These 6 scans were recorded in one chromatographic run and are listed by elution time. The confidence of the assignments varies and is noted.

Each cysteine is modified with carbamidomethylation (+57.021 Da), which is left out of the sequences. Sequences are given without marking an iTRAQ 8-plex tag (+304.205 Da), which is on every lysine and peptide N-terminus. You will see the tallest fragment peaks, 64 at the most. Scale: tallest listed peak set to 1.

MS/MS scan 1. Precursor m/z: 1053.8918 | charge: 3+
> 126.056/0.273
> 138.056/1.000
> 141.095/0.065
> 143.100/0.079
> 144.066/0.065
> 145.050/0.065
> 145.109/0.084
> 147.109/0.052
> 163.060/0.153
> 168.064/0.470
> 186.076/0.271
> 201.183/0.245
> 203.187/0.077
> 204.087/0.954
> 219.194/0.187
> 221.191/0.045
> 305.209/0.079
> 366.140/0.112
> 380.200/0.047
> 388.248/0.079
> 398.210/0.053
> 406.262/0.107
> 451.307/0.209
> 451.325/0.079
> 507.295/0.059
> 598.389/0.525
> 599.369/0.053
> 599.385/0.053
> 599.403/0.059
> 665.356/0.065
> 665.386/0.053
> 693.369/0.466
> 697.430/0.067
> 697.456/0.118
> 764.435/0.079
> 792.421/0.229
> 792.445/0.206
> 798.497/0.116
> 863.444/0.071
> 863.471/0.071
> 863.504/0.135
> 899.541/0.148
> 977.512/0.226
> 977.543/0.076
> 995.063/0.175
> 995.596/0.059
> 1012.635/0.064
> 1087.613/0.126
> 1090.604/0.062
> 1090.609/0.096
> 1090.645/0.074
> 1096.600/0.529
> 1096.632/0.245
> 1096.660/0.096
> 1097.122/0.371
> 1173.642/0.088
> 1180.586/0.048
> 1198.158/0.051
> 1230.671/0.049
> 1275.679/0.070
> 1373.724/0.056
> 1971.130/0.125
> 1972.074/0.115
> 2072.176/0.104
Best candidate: GLVTPESNARQVYGELNSLDNFK - 45%
Observed mass: 3158.654 Da
Fragment annotation:
y2	598.39
b9	1173.64
y1	451.33
b10++	665.39

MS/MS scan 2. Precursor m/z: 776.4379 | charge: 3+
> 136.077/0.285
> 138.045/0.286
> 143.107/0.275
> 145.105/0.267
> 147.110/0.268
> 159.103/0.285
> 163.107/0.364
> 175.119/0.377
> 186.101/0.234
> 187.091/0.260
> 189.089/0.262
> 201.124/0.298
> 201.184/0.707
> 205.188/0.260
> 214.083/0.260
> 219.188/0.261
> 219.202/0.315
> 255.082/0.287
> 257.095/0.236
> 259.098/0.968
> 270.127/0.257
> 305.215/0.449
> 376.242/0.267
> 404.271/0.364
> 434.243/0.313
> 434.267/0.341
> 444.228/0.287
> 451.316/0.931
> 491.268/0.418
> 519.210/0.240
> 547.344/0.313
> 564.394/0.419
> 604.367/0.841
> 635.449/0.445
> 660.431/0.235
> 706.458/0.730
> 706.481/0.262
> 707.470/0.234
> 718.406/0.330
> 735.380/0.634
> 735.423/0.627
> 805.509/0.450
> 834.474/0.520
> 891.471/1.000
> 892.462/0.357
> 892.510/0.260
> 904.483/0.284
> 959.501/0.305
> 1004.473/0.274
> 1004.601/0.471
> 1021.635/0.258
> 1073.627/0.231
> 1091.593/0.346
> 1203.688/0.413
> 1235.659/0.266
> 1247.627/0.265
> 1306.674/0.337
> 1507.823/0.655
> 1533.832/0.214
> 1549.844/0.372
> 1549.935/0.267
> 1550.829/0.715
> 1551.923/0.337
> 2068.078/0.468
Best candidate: EGLMVGISSGAN[+0.9840]TVAALK - 75%; alternatively EGLMVGISSGANTVAALK as its M+1 isotope - 15%
Observed mass: 2326.292 Da
Fragment annotation (first sequence):
y1	451.32
b3	604.37
b5	834.47
y7-NH3	1004.60
y3	635.45
y2	564.39
b2	491.27
b8	1091.59
b11	1306.67
b10	1235.66
y4	706.48
y7	1021.64

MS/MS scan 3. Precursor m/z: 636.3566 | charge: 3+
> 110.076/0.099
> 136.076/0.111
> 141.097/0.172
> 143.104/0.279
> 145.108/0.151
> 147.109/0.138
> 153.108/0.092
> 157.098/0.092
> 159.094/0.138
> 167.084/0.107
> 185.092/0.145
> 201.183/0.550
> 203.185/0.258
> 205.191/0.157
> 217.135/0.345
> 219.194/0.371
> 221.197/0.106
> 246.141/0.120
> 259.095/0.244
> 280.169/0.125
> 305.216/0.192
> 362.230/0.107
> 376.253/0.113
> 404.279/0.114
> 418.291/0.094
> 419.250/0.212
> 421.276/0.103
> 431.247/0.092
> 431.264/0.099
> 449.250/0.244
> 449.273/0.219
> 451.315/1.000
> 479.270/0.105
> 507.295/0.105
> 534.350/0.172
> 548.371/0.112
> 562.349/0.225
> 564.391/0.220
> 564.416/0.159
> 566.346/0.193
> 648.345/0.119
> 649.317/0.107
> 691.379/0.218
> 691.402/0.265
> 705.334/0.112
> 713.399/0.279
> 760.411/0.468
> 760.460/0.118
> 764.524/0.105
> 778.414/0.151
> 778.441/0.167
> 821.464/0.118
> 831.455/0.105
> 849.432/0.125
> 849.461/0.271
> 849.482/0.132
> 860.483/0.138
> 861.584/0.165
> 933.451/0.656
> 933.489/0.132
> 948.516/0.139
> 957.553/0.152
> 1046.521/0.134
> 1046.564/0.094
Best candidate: GSIESAVPFFDK as its M+2 isotope - 99%
Modifications: only the fixed ones; Observed mass: 1906.048 Da (M+2 peak); Order not shown by the fragments: none
Fragment annotation:
y1	451.32
b5-H2O	760.41
y3	713.40
b6	849.46
b4	691.40
b3	562.35
b2	449.27
y2	566.35
a3	534.35
y5	957.55
b5	778.41
b7	948.52
y4	860.48
a6	821.46
b1	362.23
b6-H2O	831.46
y5++	479.27
a2	421.28

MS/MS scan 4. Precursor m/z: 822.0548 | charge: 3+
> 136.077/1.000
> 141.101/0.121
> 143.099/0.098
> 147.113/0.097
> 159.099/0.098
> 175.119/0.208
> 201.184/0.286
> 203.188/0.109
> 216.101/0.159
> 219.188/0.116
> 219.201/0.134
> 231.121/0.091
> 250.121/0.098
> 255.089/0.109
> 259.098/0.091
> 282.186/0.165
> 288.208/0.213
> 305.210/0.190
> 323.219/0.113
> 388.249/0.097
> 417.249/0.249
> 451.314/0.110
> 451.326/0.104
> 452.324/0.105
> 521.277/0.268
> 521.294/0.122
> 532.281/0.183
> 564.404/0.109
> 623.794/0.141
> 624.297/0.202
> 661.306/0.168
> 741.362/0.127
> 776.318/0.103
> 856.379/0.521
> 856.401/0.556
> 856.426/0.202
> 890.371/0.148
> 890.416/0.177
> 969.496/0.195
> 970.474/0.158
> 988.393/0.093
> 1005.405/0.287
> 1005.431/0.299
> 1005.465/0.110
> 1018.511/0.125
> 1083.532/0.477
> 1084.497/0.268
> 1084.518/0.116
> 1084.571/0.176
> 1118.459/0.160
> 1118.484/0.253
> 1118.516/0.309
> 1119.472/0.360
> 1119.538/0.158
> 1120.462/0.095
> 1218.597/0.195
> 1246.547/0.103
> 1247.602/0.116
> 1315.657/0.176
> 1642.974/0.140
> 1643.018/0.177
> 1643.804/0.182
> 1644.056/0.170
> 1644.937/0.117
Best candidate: TN[+0.9840]GYDINYVLDNDEDEIR as its M+1 isotope - 85%
Modifications: deamidation on N2; Observed mass: 2463.143 Da (M+1 peak); Order not shown by the fragments: T1-N2, G3-Y4, Y8-V9, N12-D13
Fragment annotation:
immonium Y	136.08
b5	856.40
b7	1083.53
y8	1005.41
y9	1118.48
y3	417.25
y2	288.21
y1	175.12
b6	969.50
y4	532.28
y5	661.31
y7	890.37
b4	741.36
b2	521.29
y8-NH3	988.39

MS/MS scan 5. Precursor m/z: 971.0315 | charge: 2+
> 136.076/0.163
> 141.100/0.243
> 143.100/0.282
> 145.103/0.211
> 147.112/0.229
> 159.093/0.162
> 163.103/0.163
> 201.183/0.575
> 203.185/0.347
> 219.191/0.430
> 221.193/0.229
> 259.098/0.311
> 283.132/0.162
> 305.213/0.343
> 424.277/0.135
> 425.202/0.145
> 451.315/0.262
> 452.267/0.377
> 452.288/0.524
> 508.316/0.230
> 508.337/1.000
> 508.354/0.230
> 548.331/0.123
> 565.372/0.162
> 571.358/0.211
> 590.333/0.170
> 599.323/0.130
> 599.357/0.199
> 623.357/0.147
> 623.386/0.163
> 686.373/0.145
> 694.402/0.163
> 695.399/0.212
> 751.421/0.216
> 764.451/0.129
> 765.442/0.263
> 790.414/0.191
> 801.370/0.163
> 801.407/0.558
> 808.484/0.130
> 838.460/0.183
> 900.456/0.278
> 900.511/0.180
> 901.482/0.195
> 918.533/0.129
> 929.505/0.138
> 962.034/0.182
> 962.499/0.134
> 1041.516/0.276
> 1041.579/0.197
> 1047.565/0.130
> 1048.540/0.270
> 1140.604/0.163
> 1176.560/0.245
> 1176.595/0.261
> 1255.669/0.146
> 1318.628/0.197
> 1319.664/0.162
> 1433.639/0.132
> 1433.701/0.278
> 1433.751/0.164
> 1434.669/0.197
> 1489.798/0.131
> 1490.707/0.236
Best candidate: FFSDVFEAAN[+0.9840]GK - 90%
Modifications: deamidation on N10; Error: +17.7 ppm; Observed mass: 1940.048 Da; Order not shown by the fragments: V5-F6
Fragment annotation:
y2	508.34
b4	801.41
b1	452.29
tag ion	305.21
b10	1433.70
y5	765.44
y1	451.32
b7	1176.60
b11	1490.71
a2	571.36
b2	599.36
y4	694.40
y8	1140.60
y3	623.36
y9	1255.67
b3	686.37
prec-NH3++	962.50
b6	1047.57

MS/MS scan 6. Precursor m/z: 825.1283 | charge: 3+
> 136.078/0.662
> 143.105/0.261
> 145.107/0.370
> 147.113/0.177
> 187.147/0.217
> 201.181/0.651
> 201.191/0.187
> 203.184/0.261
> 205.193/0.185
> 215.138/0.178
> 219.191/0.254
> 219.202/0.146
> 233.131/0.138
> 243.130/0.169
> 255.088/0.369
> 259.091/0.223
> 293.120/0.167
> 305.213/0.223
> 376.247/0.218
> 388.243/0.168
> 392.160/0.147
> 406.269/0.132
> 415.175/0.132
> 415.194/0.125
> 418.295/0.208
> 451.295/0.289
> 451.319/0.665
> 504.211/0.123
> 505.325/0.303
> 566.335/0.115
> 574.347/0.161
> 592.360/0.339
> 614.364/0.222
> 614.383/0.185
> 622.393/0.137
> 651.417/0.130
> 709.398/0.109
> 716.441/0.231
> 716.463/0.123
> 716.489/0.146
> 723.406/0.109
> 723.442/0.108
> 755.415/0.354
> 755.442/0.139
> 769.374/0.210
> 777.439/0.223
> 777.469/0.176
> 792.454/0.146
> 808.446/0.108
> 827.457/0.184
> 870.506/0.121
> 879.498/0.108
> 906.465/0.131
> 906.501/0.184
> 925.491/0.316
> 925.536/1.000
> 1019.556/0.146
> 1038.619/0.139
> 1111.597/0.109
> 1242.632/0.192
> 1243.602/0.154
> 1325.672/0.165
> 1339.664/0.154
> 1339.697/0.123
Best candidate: TVSYAVIEGDLLEYYK as its M+2 isotope - 99%
Modifications: only the fixed ones; Observed mass: 2472.363 Da (M+2 peak); Order not shown by the fragments: T1-V2, A5-V6, E8-D10
Fragment annotation:
b6	925.54
y1	451.32
immonium Y	136.08
b4	755.42
b3	592.36
b2	505.33
y3	777.44
tag ion	305.21
y2	614.38
y4	906.50
b3-H2O	574.35
y5	1019.56
b7	1038.62
b10	1339.70
b5-H2O	808.45

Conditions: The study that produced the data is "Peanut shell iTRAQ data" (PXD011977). The sample was taken from Arachis hypogaea. Sample conditions: run type: fraction series; material: shell; extract: high-pH reversed-phase peptide fraction; itraq channels: mixed treatment conditions. Digestion of the proteins employed trypsin. Instrument of acquisition: TripleTOF 5600.